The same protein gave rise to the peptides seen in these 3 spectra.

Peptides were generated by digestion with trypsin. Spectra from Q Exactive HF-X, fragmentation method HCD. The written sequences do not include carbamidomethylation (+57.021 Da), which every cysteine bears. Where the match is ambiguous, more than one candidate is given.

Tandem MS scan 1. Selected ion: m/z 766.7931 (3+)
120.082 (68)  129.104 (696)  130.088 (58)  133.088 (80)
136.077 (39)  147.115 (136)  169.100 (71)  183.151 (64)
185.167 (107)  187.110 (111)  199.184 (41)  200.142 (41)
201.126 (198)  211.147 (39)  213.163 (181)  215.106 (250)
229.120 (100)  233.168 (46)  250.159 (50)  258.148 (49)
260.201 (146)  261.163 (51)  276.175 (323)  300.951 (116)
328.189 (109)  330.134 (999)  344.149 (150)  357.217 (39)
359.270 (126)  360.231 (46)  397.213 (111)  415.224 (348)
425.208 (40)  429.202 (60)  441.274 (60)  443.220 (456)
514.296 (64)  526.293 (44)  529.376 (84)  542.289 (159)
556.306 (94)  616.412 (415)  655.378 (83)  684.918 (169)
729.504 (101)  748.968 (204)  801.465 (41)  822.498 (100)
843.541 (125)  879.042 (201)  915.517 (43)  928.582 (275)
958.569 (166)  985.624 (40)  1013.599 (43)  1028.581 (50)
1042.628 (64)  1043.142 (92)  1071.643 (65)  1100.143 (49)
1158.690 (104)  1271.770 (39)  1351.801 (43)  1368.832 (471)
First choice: VDDIVLFKPLSLDNISGIVLK
Confidence: 99%
Peak identities: b3+ = 330.134; y1-H2O+ = 129.104; y13+ = 1368.832; b4+ = 443.220; y6+ = 616.412; a4+ = 415.224; int FK = 276.175; y17++ = 928.582; b2+ = 215.106; y14++ = 748.968; y16++ = 879.042; int LS = 201.126; int IV = 213.163; y13++ = 684.918; y9+ = 958.569; b5+ = 542.289; int DDI = 344.149; y2+ = 260.201; y1+ = 147.115; y3+ = 359.270; y8+ = 843.541; a2+ = 187.110; int DIV = 328.189; int IV-CO = 185.167; y11+ = 1158.690; y7+ = 729.504; y15++ = 822.498; int DI = 229.120; y5+ = 529.376; b6+ = 655.378; imm(F) = 120.082; y10+ = 1071.643; y19++ = 1042.628; int PL-CO = 183.151; b9++ = 514.296; int DIVL = 441.274; y1-NH3+ = 130.088; int LF = 261.163; int ISG = 258.148; y20++ = 1100.143; int VLF = 360.231; int LF-CO = 233.168; int PLSLD = 526.293; y13-NH3+ = 1351.801; b4-H2O+ = 425.208; y12+ = 1271.770; int PL = 211.147; int SGIV = 357.217

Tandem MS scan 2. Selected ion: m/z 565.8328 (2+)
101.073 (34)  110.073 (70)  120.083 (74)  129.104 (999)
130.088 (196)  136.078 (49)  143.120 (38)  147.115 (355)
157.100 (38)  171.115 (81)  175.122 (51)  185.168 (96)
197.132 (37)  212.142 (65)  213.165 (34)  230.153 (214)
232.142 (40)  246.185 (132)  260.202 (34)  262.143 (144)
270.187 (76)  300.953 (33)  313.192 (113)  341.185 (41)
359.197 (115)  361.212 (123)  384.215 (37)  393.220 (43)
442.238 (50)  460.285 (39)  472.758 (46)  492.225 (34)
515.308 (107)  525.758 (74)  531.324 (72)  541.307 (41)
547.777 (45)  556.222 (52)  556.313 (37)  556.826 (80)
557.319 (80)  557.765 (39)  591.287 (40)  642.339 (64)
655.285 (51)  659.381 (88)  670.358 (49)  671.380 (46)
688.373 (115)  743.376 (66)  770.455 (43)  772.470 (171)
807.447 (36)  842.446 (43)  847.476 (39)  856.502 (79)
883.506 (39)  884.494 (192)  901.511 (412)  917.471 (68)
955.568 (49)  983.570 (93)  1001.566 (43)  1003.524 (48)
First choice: TKELQAVVDK
Confidence: 99%
Peak identities: y1-H2O+ = 129.104; y8+ = 901.511; y1+ = 147.115; b2+ = 230.153; y1-NH3+ = 130.088; y7+ = 772.470; y2+ = 262.143; y3+ = 361.212; b3+ = 359.197; int LQA = 313.192; y9++ = 515.308; y6+ = 659.381; int AV = 171.115; precursor-H2O++ = 556.826; precursor-NH3++ = 557.319; int AVV = 270.187; y5+ = 531.324; b2-H2O+ = 212.142; int ELQA = 442.238; b6+ = 671.380; b7+ = 770.455; b3-H2O+ = 341.185; y4+ = 460.285; y8-H2O+ = 883.506; int AV-CO = 143.120; imm(Q) = 101.073

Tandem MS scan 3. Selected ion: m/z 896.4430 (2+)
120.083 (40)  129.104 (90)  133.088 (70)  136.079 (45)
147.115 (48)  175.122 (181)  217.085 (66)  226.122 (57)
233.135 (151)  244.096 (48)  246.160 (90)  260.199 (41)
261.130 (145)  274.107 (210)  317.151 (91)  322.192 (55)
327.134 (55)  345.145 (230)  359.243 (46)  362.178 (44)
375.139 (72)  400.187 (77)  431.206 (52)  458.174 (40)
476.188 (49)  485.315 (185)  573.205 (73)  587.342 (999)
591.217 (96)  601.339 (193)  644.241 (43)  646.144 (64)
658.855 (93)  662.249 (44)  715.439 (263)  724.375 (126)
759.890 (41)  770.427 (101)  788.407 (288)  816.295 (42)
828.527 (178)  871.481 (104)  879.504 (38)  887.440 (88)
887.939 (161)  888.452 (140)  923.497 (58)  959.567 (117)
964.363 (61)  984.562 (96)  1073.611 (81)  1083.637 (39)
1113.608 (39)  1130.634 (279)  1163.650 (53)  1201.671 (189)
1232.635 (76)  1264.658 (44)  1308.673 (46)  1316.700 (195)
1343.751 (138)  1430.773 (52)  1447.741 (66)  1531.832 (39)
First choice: TDGAMDAGNMLKPMLAR
Confidence: 99%
Peak identities: y5+ = 587.342; y15++ = 788.407; y10+ = 1130.634; y6+ = 715.439; b4+ = 345.145; b3+ = 274.107; y12+ = 1316.700; y11++ = 601.339; y11+ = 1201.671; y1+ = 175.122; y7+ = 828.527; precursor-NH3++ = 887.939; y13++ = 724.375; y8+ = 959.567; b6+ = 591.217; y12++ = 658.855; a4+ = 317.151; y2+ = 246.160; precursor-H2O++ = 887.440; y9+ = 1073.611; b6-H2O+ = 573.205; int DGAM = 375.139; y13+ = 1447.741; b2+ = 217.085; b10+ = 964.363; b4-H2O+ = 327.134; b5+ = 476.188; int DGA = 244.096; y3+ = 359.243; b7+ = 662.249; b7-H2O+ = 644.241; b9-NH3+ = 816.295; y14++ = 759.890; b5-H2O+ = 458.174; y10-NH3+ = 1113.608

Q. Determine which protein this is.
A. Chaperone protein ClpB (clpB, A0A2X0QM83, Brochothrix thermosphacta).

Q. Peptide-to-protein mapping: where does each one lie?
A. TKELQAVVDK (132-141), TDGAMDAGNMLKPMLAR (288-304), VDDIVLFKPLSLDNISGIVLK (760-780).

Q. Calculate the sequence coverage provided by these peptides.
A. The peptides include 48 of the 862 residues of the protein (6%).